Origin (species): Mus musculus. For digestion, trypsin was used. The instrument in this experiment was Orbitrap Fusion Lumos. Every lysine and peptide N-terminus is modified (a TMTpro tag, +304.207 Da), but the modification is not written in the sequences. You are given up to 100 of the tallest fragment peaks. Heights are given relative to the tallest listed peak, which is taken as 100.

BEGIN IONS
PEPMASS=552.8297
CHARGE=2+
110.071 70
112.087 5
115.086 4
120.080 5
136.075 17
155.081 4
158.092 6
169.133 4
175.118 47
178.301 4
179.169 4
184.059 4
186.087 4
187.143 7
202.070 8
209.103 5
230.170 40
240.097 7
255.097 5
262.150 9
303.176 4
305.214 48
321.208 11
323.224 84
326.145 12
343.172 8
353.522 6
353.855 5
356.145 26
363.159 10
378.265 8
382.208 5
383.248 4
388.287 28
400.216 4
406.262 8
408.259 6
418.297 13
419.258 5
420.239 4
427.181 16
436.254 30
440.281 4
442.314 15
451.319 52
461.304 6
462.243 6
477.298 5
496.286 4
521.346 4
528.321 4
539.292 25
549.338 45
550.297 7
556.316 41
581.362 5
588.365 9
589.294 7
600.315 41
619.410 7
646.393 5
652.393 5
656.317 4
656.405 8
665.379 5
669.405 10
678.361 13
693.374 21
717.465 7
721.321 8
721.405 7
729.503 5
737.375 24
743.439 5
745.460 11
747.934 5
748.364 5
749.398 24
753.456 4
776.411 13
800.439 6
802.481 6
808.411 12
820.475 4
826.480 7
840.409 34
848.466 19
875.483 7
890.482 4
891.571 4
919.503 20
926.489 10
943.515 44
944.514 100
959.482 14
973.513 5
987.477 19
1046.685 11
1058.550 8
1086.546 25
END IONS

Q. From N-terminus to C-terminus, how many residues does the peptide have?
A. 7 residues long.

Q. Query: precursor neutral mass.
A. 1103.645 Da. Working: subtract the proton mass 1.00728 from the m/z, then multiply by 2.

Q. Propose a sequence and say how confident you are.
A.
* MLPVGQR (very strong, 99%)

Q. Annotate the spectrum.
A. 305.214 (whole tag), 175.118 (y1), 549.338 (b2), 556.316 (y5), 436.254 (b1), 539.292 (y5-NH3), 745.460 (b4), 669.405 (y6), 343.172 (y3-NH3), 717.465 (a4), 408.259 (a1), 158.092 (y1-NH3), 802.481 (b5), 112.087 (imm. R-NH3), 646.393 (b3), 303.176 (y2), 521.346 (a2)

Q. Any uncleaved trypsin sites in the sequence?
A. It has none.